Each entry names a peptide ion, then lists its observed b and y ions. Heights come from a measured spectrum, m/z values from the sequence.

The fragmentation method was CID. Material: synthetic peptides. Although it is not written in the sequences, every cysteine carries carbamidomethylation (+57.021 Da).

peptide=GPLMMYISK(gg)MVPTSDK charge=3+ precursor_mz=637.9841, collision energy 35
m=262.140 h=1.0 (y2)
m=268.166 h=4.0 (b3)
m=274.140 h=4.0 (y5++)
m=323.674 h=5.0 (y6++)
m=349.172 h=2.0 (y3)
m=389.194 h=1.0 (y7++)
m=399.206 h=6.0 (b4)
m=450.219 h=4.0 (y4)
m=510.263 h=9.0 (y8++)
m=530.247 h=12.0 (b5)
m=547.272 h=100.0 (y5)
m=553.779 h=18.0 (y9++)
m=568.286 h=6.0 (b9++)
m=610.321 h=20.0 (y10++)
m=646.341 h=15.0 (y6)
m=683.340 h=13.0 (b11++)
m=691.853 h=19.0 (y11++)
m=693.310 h=13.0 (b6)
m=731.866 h=3.0 (b12++)
m=757.373 h=17.0 (y12++)
m=777.381 h=16.0 (y7)
m=782.390 h=2.0 (b13++)
m=806.394 h=19.0 (b7)
m=822.893 h=44.0 (y13++)
m=825.906 h=4.0 (b14++)
m=879.435 h=22.0 (y14++)
m=883.420 h=2.0 (b15++)
m=893.426 h=7.0 (b8)

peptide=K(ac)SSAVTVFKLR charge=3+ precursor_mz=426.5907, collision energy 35
m=173.092 h=2.0 (b3++)
m=175.119 h=2.0 (y1)
m=258.145 h=11.0 (b2)
m=282.187 h=9.0 (y4++)
m=288.203 h=9.0 (y2)
m=308.669 h=2.0 (b6++)
m=331.721 h=7.0 (y5++)
m=345.177 h=3.0 (b3)
m=358.203 h=1.0 (b7++)
m=382.245 h=13.0 (y6++)
m=416.298 h=13.0 (y3)
m=431.737 h=3.0 (b8++)
m=467.298 h=10.0 (y8++)
m=510.814 h=100.0 (y9++)
m=515.282 h=15.0 (b5)
m=552.327 h=2.0 (b10++)
m=554.330 h=39.0 (y10++)
m=563.366 h=27.0 (y4)
m=616.330 h=5.0 (b6)
m=662.435 h=7.0 (y5)
m=715.398 h=2.0 (b7)
m=763.482 h=5.0 (y6)

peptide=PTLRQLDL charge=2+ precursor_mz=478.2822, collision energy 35
m=199.108 h=4.0 (b2)
m=247.129 h=9.0 (y2)
m=298.679 h=2.0 (b5++)
m=355.221 h=8.0 (b6++)
m=412.735 h=100.0 (b7++)
m=468.293 h=11.0 (b4)
m=596.352 h=3.0 (b5)
m=644.373 h=5.0 (y5)
m=709.436 h=18.0 (b6)
m=757.457 h=14.0 (y6)
m=824.462 h=9.0 (b7)
m=858.504 h=7.0 (y7)

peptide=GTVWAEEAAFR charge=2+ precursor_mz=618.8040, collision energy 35
m=175.119 h=3.8 (y1)
m=258.145 h=7.6 (b3)
m=322.187 h=58.5 (y2)
m=393.224 h=66.0 (y3)
m=397.196 h=3.8 (y7++)
m=444.224 h=30.2 (b4)
m=464.262 h=37.7 (y4)
m=490.235 h=39.6 (y8++)
m=515.261 h=35.8 (b5)
m=539.769 h=37.7 (y9++)
m=590.293 h=15.1 (y10++)
m=593.304 h=64.2 (y5)
m=644.304 h=18.9 (b6)
m=722.347 h=92.4 (y6)
m=773.346 h=15.1 (b7)
m=793.384 h=100.0 (y7)
m=844.384 h=35.8 (b8)
m=915.421 h=35.8 (b9)
m=979.463 h=75.5 (y8)
m=1062.489 h=20.8 (b10)
m=1078.532 h=3.8 (y9)

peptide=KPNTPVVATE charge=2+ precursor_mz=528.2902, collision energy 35
m=249.108 h=50.0 (y2)
m=320.145 h=23.8 (y3)
m=404.240 h=9.5 (b8++)
m=419.214 h=16.7 (y4)
m=441.246 h=21.4 (b4)
m=454.764 h=83.3 (b9++)
m=615.335 h=11.9 (y6)
m=637.367 h=31.0 (b6)
m=736.435 h=69.0 (b7)
m=807.472 h=100.0 (b8)
m=908.520 h=42.8 (b9)

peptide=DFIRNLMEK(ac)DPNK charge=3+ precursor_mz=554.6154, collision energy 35
m=179.608 h=1.0 (y3++)
m=261.156 h=4.0 (y2)
m=263.103 h=15.0 (b2)
m=322.174 h=7.0 (y5++)
m=358.208 h=19.0 (y3)
m=376.187 h=3.0 (b3)
m=380.211 h=24.0 (b6++)
m=386.695 h=16.0 (y6++)
m=445.731 h=52.0 (b7++)
m=452.216 h=20.0 (y7++)
m=473.235 h=20.0 (y4)
m=508.758 h=6.0 (y8++)
m=510.253 h=35.0 (b8++)
m=532.288 h=13.0 (b4)
m=565.779 h=2.0 (y9++)
m=595.305 h=17.0 (b9++)
m=643.341 h=62.0 (y5)
m=646.331 h=25.0 (b5)
m=652.819 h=17.0 (b10++)
m=700.372 h=60.0 (y11++)
m=701.345 h=34.0 (b11++)
m=758.367 h=20.0 (b12++)
m=759.415 h=41.0 (b6)
m=772.384 h=100.0 (y6)
m=773.906 h=18.0 (y12++)
m=890.455 h=19.0 (b7)
m=903.424 h=26.0 (y7)
m=1019.498 h=6.0 (b8)
m=1304.630 h=3.0 (b10)

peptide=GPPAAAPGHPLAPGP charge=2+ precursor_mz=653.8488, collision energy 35
m=252.134 h=1.0 (b3)
m=323.171 h=5.0 (b4)
m=394.208 h=13.0 (b5)
m=465.246 h=56.0 (b6)
m=562.298 h=2.0 (b7)
m=576.812 h=5.0 (y13++)
m=619.320 h=3.0 (b8)
m=625.338 h=1.0 (y14++)
m=688.378 h=3.0 (y7)
m=745.399 h=4.0 (y8)
m=842.452 h=100.0 (y9)
m=913.489 h=24.0 (y10)
m=984.526 h=7.0 (y11)
m=1055.563 h=2.0 (y12)
m=1152.616 h=8.0 (y13)

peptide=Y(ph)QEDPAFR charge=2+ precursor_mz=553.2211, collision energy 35
m=175.119 h=6.0 (y1)
m=322.187 h=10.0 (y2)
m=372.096 h=87.0 (b2)
m=393.224 h=4.0 (y3)
m=431.706 h=7.0 (y7++)
m=490.277 h=99.0 (y4)
m=501.138 h=20.0 (b3)
m=605.304 h=59.0 (y5)
m=616.165 h=44.0 (b4)
m=713.218 h=2.0 (b5)
m=734.347 h=100.0 (y6)
m=784.255 h=7.0 (b6)
m=862.405 h=1.0 (y7)
m=931.323 h=19.0 (b7)

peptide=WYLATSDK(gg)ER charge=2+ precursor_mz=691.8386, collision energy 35
m=304.162 h=7.0 (y2)
m=350.150 h=58.0 (b2)
m=374.683 h=3.0 (y5++)
m=460.725 h=5.0 (y7++)
m=463.234 h=40.0 (b3)
m=517.267 h=30.0 (y8++)
m=534.271 h=22.0 (b4)
m=540.261 h=2.0 (b8++)
m=546.299 h=21.0 (y3)
m=598.799 h=17.0 (y9++)
m=604.783 h=4.0 (b9++)
m=635.319 h=28.0 (b5)
m=661.326 h=41.0 (y4)
m=748.358 h=53.0 (y5)
m=837.378 h=8.0 (b7)
m=849.406 h=92.0 (y6)
m=920.443 h=92.0 (y7)
m=1033.527 h=100.0 (y8)
m=1079.516 h=4.0 (b8)
m=1196.591 h=4.0 (y9)
m=1208.558 h=8.0 (b9)

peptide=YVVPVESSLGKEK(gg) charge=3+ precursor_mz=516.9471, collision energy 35
m=263.139 h=17.0 (b2)
m=344.703 h=3.0 (y5++)
m=362.207 h=7.0 (b3)
m=388.219 h=1.0 (y6++)
m=390.198 h=2.0 (y2)
m=431.735 h=4.0 (y7++)
m=459.260 h=2.0 (b4)
m=496.256 h=2.0 (y8++)
m=545.791 h=1.0 (y9++)
m=558.329 h=2.0 (b5)
m=575.315 h=17.0 (y4)
m=594.317 h=34.0 (y10++)
m=643.851 h=100.0 (y11++)
m=687.371 h=2.0 (b6)
m=688.399 h=4.0 (y5)
m=693.385 h=5.0 (y12++)
m=775.431 h=1.0 (y6)
m=861.435 h=3.0 (b8)
m=862.463 h=2.0 (y7)

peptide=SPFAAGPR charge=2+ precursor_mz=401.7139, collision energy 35
m=175.119 h=9.0 (y1)
m=185.092 h=28.0 (b2)
m=272.172 h=10.0 (y2)
m=309.672 h=95.0 (y6++)
m=329.193 h=95.0 (y3)
m=332.160 h=51.0 (b3)
m=358.198 h=69.0 (y7++)
m=471.267 h=90.0 (y5)
m=474.235 h=58.0 (b5)
m=531.256 h=5.0 (b6)
m=618.336 h=100.0 (y6)
m=715.389 h=1.0 (y7)

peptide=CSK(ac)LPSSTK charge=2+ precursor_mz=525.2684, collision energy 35
m=211.616 h=2.0 (y4++)
m=248.160 h=7.0 (y2)
m=335.193 h=5.0 (y3)
m=401.692 h=4.0 (b7++)
m=418.175 h=46.0 (b3)
m=422.225 h=5.0 (y4)
m=445.253 h=3.0 (y8++)
m=452.216 h=1.0 (b8++)
m=519.277 h=100.0 (y5)
m=531.260 h=6.0 (b4)
m=628.312 h=2.0 (b5)
m=632.361 h=36.0 (y6)
m=715.344 h=2.0 (b6)
m=802.467 h=29.0 (y7)
m=889.499 h=4.0 (y8)
m=903.424 h=8.0 (b8)

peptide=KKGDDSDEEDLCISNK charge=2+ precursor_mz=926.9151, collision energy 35
m=314.219 h=1.0 (b3)
m=348.188 h=15.0 (y3)
m=429.246 h=11.0 (b4)
m=461.272 h=8.0 (y4)
m=544.273 h=22.0 (b5)
m=621.302 h=16.0 (y5)
m=631.305 h=4.0 (b6)
m=696.783 h=7.0 (b12++)
m=734.387 h=55.0 (y6)
m=746.332 h=36.0 (b7)
m=753.325 h=9.0 (b13++)
m=796.841 h=9.0 (b14++)
m=798.820 h=3.0 (y14++)
m=849.413 h=16.0 (y7)
m=853.862 h=32.0 (b15++)
m=862.868 h=100.0 (y15++)
m=875.374 h=12.0 (b8)
m=978.456 h=10.0 (y8)
m=1004.417 h=13.0 (b9)
m=1107.499 h=37.0 (y9)
m=1119.444 h=48.0 (b10)
m=1222.526 h=7.0 (y10)
m=1232.528 h=23.0 (b11)
m=1309.558 h=40.0 (y11)
m=1392.558 h=13.0 (b12)
m=1424.585 h=23.0 (y12)
m=1505.642 h=27.0 (b13)
m=1539.612 h=3.0 (y13)
m=1592.674 h=7.0 (b14)
m=1596.633 h=26.0 (y14)
m=1706.717 h=2.0 (b15)
m=1724.728 h=2.0 (y15)

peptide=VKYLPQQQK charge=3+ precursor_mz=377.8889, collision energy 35
m=147.113 h=8.0 (y1)
m=228.171 h=12.0 (b2)
m=252.663 h=4.0 (b4++)
m=275.171 h=4.0 (y2)
m=301.189 h=6.0 (b5++)
m=314.674 h=100.0 (y5++)
m=365.218 h=52.0 (b6++)
m=371.216 h=27.0 (y6++)
m=391.234 h=2.0 (b3)
m=403.230 h=28.0 (y3)
m=429.248 h=5.0 (b7++)
m=452.748 h=43.0 (y7++)
m=493.277 h=14.0 (b8++)
m=504.318 h=37.0 (b4)
m=516.795 h=32.0 (y8++)
m=531.289 h=15.0 (y4)
m=601.371 h=1.0 (b5)
m=628.341 h=19.0 (y5)